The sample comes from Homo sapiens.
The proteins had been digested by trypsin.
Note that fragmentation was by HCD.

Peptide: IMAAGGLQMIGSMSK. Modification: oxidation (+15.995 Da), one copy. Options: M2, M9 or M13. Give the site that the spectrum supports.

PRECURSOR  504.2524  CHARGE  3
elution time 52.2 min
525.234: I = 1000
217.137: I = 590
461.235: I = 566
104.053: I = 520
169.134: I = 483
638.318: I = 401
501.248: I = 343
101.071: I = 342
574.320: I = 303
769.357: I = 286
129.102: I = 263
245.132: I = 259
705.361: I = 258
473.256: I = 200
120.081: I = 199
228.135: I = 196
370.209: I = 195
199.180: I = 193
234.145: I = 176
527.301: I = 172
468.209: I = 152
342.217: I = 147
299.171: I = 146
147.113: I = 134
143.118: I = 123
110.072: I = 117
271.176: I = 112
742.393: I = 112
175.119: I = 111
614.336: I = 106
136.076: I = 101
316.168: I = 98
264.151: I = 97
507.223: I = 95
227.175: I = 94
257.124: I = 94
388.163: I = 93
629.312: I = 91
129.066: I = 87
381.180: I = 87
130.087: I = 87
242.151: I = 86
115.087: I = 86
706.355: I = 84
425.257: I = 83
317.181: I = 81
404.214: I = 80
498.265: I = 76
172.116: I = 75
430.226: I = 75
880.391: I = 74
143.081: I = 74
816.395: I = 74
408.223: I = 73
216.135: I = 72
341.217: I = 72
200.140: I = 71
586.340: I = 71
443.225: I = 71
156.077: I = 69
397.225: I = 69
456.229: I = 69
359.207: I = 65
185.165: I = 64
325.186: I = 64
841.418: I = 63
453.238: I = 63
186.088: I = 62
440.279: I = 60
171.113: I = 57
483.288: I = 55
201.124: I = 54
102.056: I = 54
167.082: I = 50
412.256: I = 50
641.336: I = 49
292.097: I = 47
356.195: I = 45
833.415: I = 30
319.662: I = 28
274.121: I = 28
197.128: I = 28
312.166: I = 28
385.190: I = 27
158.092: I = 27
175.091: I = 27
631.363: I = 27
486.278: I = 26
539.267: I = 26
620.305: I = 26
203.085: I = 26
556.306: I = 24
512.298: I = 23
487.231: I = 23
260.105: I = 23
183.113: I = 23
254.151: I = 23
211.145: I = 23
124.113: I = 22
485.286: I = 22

The site is M13: IMAAGGLQMIGSM[Oxidation]SK. The fragment evidence, y4 at 468.209, y5 at 525.234 and y6 at 638.318, agrees with M13 but not with M9. Take b6 at 501.248, y5 at 525.234 and y6 at 638.318: this evidence fits M13 and not M2.

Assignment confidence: 99%
Identified fragments: Q immonium = 101.07; M immonium = 104.05; y1-H2O = 129.10; y1-NH3 = 130.09; y1 = 147.11; internal-AGG = 186.09; y2-H2O = 216.14; a2 = 217.14; internal-GGL = 228.14; y2 = 234.15; b2 = 245.13; internal-AAGG = 257.12; internal-MAA = 274.12; internal-GSM[Oxidation] = 292.10; internal-GLQ = 299.17; b3 = 316.17; y3-CH4SO = 317.18; y6²⁺ = 319.66; internal-GGLQ = 356.20; y3 = 381.18; y4-CH4SO = 404.21; y5-CH4SO = 461.24; y4 = 468.21; a6 = 473.26; internal-LQMI = 486.28; b6 = 501.25; y5-H2O = 507.22; y5 = 525.23; y6-CH4SO = 574.32; a7 = 586.34; b7 = 614.34; y6-H2O = 620.31; y6 = 638.32; y7-CH4SO = 705.36; b8 = 742.39; y7 = 769.36; y8-CH4SO = 833.42; y8-NH3 = 880.39